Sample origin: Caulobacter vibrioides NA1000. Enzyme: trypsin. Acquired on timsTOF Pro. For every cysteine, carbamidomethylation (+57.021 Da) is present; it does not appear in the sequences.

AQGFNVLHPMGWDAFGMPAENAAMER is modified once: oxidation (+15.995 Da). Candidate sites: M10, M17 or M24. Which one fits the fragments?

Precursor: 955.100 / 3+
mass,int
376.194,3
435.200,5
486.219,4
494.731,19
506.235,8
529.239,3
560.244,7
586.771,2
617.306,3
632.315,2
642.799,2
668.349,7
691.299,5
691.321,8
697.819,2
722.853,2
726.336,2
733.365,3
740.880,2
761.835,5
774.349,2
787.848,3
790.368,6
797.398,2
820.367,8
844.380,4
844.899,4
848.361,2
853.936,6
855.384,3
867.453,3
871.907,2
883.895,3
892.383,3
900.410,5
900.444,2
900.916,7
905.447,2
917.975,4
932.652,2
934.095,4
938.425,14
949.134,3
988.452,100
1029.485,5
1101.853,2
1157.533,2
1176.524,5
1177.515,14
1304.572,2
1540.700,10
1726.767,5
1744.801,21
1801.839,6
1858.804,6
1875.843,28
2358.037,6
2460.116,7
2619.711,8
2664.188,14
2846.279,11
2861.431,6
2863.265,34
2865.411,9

The assignment to M10 agrees with y11+ at 1176.524, b14+ at 1540.700 and b16+ at 1744.801, while the assignment to M17 does not. The signal assigned to y9+ at 988.452, b16+ at 1744.801 and b17+ at 1875.843 is compatible with M10 and not with M24. The modification resides on M10; written in full, AQGFNVLHPM(ox)GWDAFGMPAENAAMER.

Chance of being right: 0.99
Annotation:
435.200 y3+
486.219 y9-NH3++
494.731 y9++
506.235 y4+
560.244 y10++
617.306 b6+
691.321 y6+
697.819 y13++
726.336 b13-H2O++
761.835 b14-H2O++
820.367 y7+
844.380 b15++
848.361 y15++
867.453 b8+
938.425 b17++
988.452 y9+
1176.524 y11+
1540.700 b14+
1726.767 b16-H2O+
1744.801 b16+
1858.804 b17-NH3+
1875.843 b17+
2358.037 b22+
2460.116 y22+
2664.188 y24+